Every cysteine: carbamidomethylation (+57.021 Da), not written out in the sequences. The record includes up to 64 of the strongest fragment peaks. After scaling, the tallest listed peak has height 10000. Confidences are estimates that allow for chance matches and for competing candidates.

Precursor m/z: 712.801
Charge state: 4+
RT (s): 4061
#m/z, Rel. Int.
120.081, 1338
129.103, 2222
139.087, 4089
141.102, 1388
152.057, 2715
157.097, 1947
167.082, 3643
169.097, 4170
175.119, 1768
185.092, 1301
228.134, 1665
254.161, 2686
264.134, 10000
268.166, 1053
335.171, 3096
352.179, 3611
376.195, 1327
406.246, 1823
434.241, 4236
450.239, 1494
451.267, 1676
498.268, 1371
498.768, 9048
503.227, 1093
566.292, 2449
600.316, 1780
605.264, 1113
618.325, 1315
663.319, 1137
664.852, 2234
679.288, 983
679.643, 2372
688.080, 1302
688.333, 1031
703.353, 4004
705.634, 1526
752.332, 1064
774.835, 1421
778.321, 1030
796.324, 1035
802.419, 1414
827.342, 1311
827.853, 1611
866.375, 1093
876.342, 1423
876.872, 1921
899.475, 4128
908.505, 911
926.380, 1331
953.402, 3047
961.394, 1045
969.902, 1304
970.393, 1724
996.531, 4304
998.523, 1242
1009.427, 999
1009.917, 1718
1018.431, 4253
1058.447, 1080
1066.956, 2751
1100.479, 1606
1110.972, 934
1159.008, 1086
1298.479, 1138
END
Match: S(ph)PPAVPSPPSSTDHSSHFSNFNDNSR (prob. 85%); else SPPAVPS(ph)PPSSTDHSSHFSNFNDNSR (prob. 5%)
Localization is not certain.
Modifications: phosphorylation on S1 | Theoretical neutral mass: 2847.1886 Da | From protein: Probable helicase with zinc finger domain (HELZ, P42694) | Position in protein: 1614-1639 | Protein's organism: Homo sapiens | Precursor neutral mass: 2847.175 Da
Annotated peaks, taking the likeliest candidate: y1 = 175.119, y3 = 376.195, y5 = 605.264, y6 = 752.332, y7 = 866.375, y8 = 953.402, y9 = 1100.479, y13^2 = 774.835, y16^2 = 926.380, y17^2 = 969.902, y18^2 = 1018.431, y18^3 = 679.288, y19^2 = 1066.956, y21^2 = 1159.008, y17-17^2 = 961.394, y18-18^2 = 1009.427, y18-17^2 = 1009.917, y19-17^2 = 1058.447, b2-98 = 167.082, b3-98 = 264.134, b4-98 = 335.171, b5-98 = 434.241, b7-98 = 618.325, b10-98 = 899.475, internal PA-28 = 141.102, internal PS-28 = 157.097, internal PA = 169.097, internal PS = 185.092, internal PAV = 268.166, immonium F = 120.081

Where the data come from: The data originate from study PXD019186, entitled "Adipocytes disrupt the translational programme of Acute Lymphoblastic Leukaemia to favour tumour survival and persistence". The specimen is from Homo sapiens. The study asks how bone marrow adipocytes change the signalling of acute lymphoblastic leukaemia cells. Nalm-6 cells were co-cultured with 3T3-L1 adipocytes or pre-adipocytes for 24 or 72 h, then profiled by label-free phosphoproteomics. There were two biological replicates per condition, each injected twice. Recorded for this sample: strain: Nalm-6; material: leukaemia cells isolated from co-culture; health: acute lymphoblastic leukaemia; medium: RPMI 1640 with 10% FBS; extract: phosphopeptides (TiO2 enrichment). Proteolysis: trypsin. MS instrument: Q Exactive | fragmentation: HCD.